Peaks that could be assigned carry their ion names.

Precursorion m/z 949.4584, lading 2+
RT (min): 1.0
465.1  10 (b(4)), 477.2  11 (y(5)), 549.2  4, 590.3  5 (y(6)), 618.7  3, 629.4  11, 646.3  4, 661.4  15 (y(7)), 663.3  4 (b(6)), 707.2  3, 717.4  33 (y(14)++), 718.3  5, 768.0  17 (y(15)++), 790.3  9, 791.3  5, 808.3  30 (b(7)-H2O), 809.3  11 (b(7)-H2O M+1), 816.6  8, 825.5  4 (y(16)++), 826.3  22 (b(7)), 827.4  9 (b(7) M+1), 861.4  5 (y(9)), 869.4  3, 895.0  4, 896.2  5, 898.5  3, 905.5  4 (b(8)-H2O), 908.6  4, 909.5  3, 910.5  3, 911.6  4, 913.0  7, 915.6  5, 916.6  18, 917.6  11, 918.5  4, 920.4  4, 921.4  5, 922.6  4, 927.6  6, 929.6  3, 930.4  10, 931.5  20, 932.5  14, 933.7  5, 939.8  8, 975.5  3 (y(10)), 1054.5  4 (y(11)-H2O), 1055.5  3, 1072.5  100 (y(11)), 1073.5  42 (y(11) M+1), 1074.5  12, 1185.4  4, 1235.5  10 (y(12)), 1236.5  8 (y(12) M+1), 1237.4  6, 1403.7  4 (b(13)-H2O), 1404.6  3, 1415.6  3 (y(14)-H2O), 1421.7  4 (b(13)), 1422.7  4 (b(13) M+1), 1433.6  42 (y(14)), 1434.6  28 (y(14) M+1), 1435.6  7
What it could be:
1) TFDTPTYPNSLALSADGK - 99%
Modified residues: none; Calculated mass: 1896.9105 Da; Mass error: -4.4 ppm; Intensity explained: 65%; Backbone bonds with an ion: 10 of 17; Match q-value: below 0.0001; Order taken from the database: T1-F2, P5-T6, S10-L11, S14-K18

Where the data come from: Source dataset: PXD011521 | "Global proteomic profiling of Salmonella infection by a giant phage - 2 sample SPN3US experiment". Cells pelleted and boiled in SDS buffer; SDS-PAGE with six gel slices per lane; TCEP reduction, iodoacetamide alkylation, trypsin digestion; label-free HPLC-ESI-MS/MS on an LTQ Orbitrap Velos Pro. Digestion was done with trypsin. Measurements were performed with LTQ Orbitrap Velos as the instrument. Fragments were measured at unit resolution, so match them within 0.5 m/z.